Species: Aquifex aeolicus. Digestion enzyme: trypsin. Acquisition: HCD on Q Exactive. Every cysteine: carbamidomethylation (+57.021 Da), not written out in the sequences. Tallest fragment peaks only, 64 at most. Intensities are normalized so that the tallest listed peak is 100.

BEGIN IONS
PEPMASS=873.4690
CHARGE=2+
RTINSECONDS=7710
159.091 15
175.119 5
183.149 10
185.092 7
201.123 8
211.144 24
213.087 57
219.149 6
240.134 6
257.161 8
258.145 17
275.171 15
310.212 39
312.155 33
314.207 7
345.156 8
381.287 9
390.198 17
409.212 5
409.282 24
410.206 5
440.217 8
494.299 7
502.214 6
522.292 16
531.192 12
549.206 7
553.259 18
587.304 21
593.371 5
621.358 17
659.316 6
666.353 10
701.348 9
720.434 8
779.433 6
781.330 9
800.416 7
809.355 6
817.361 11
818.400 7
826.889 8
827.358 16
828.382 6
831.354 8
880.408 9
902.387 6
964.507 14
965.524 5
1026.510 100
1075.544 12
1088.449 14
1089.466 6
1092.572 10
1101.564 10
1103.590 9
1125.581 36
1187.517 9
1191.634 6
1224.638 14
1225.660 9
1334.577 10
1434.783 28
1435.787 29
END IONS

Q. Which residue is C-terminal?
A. It is lysine (K).

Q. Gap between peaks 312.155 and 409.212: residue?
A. A gap of 97.057 fits proline (P), residue mass 97.053.

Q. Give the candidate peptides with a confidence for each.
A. PDVPLVVPEVNPEDVK
Reliability: 0.99

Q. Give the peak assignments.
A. 1026.510 y9, 213.087 b2, 310.212 VPL internal, 1125.581 y10, 312.155 b3, 1435.787 y13 M+1, 1434.783 y13, 409.282 VPLV internal, 587.304 y5, 621.358 b6, 522.292 b5, 1224.638 y11, 701.348 y6, 720.434 b7, 440.217 PEVN internal, 185.092 a2, 800.416 y7, 494.299 a5, 409.212 b4

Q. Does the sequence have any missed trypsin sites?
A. None.

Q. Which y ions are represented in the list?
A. y5, y6, y7, y9, y10, y11 and y13.